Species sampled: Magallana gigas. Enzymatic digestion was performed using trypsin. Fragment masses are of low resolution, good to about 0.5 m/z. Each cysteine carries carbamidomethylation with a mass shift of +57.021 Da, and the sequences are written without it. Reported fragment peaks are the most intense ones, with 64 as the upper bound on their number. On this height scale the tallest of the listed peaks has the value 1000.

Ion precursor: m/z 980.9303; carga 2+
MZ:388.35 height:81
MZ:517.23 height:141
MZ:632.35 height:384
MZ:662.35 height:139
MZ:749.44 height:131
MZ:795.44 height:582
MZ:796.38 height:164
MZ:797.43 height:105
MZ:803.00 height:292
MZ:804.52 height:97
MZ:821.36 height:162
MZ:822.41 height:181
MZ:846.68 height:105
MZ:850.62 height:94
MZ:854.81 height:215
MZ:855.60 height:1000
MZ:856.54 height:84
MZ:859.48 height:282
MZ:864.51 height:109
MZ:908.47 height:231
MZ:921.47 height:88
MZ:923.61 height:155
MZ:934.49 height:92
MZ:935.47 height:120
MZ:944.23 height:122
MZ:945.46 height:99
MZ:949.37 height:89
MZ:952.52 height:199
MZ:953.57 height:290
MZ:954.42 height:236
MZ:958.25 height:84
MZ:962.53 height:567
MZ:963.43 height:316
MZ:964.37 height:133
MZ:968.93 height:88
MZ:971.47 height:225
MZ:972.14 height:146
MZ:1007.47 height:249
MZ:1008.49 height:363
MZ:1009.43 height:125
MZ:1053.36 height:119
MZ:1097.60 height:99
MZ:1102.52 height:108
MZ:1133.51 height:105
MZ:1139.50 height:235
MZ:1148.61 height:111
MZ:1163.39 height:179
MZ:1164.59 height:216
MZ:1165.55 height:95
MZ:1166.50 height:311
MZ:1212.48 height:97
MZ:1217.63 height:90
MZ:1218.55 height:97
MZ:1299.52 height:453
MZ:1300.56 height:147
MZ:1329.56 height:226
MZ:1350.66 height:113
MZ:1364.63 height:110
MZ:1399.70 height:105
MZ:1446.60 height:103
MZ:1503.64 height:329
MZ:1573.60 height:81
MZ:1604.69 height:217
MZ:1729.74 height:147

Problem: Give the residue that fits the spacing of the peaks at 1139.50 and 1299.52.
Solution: They sit 160.02 apart, and that matches cysteine (C) with carbamidomethylation (residue mass 160.03).

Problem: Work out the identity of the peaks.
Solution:
y4: 388.35
y5 +E: 517.23
y6 +D: 632.35
y7 +Y: 795.44
y8 +L: 908.47
y10 +CA: 1139.50
y11 +C: 1299.52
y12 +F: 1446.60
y13 +G: 1503.64
y14 +T: 1604.69
y14 2+: 803.00
y15 2+ +I: 859.48
y16 2+ +Q: 923.61
b6: 662.35
b7 +C: 822.41
b9 +CA: 1053.36
b10 +L: 1166.50
b11 +Y: 1329.56
b13 +DE: 1573.60
b15 +GV: 1729.74
parent-H2O 2+: 972.14
y7 M+1: 796.38
y11 M+1: 1300.56

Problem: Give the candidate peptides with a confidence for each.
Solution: DQITGFCCALYDEGVGR
Est. probability: 0.99

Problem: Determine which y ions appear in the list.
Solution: y4, y5, y6, y7, y8, y10, y11, y12, y13, y14, y15 and y16.

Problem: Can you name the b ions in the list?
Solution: b6, b7, b9, b10, b11, b13 and b15.

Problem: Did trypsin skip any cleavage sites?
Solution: It has none.

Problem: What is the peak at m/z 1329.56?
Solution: The annotation at m/z 1329.56 is b11, which stands for the first 11 residues (DQITGFCCALY), charge 1+.